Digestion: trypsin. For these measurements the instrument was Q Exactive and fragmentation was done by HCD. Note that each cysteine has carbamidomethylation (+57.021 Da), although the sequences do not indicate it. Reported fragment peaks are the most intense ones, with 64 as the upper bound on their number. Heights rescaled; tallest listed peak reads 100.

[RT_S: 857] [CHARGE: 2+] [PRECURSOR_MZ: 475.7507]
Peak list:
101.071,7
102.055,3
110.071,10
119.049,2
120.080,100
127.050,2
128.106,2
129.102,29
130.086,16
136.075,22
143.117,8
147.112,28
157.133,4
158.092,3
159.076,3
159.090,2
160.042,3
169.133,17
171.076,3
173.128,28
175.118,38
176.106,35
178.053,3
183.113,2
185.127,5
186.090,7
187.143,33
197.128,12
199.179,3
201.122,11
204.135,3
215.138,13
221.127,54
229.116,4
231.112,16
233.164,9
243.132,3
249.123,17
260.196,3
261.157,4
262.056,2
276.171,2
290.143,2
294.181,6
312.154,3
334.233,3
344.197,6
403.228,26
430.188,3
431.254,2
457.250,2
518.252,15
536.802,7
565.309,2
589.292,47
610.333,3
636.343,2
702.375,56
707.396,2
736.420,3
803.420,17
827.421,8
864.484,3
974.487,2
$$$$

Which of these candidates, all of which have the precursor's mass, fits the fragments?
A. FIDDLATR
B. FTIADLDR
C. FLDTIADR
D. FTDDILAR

Option: B; peptide: FTIADLDR. b and y ions that find a matching peak: 4 for A, 8 for B, 4 for C and 5 for D.

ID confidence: high, 99%
Ions assigned: [(120.080, "imm F"), (157.133, "IA-28 internal"), (158.092, "y1-17"), (175.118, "y1"), (185.127, "IA internal"), (187.143, "TI-28 internal"), (197.128, "TI-18 internal"), (201.122, "DL-28 internal"), (215.138, "TI internal"), (221.127, "a2"), (229.116, "DL internal"), (231.112, "b2-18"), (249.123, "b2"), (290.143, "y2"), (344.197, "b3-18"), (403.228, "y3"), (518.252, "y4"), (589.292, "y5"), (702.375, "y6"), (803.420, "y7")]